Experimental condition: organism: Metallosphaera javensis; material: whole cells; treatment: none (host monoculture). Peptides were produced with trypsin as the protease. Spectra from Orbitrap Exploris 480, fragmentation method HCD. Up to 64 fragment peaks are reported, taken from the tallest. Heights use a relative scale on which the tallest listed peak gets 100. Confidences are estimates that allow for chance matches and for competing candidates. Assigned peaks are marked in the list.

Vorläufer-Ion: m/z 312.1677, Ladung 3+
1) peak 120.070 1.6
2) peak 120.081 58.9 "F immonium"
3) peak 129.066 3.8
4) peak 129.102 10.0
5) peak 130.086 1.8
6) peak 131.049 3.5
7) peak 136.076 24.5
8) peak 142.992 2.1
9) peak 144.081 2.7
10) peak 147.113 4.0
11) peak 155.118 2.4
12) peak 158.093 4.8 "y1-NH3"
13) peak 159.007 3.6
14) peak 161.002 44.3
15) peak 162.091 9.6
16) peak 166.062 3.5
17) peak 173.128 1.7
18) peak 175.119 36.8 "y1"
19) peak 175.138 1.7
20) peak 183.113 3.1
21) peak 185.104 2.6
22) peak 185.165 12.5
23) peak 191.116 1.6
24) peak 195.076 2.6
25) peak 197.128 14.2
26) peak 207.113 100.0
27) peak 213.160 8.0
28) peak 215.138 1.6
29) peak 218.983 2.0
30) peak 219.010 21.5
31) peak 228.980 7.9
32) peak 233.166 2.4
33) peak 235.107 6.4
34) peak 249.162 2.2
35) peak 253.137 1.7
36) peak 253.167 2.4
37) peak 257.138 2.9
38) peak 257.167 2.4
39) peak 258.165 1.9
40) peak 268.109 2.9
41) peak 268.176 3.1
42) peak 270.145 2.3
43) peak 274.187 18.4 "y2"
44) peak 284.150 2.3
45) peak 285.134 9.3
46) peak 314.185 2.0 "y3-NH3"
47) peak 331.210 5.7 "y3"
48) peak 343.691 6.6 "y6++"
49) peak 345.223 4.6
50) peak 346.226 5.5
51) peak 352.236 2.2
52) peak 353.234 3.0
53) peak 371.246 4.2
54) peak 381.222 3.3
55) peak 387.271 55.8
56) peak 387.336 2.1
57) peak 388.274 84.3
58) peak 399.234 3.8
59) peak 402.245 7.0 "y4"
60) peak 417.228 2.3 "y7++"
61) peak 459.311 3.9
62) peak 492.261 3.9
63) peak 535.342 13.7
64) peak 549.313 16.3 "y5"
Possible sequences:
1) TFHFAGVR [very strong]
Modifications: none; Precursor mass error: -0.9 ppm; Matched intensity: 23%; Bond coverage: 7 of 7; Order not shown by the fragments: none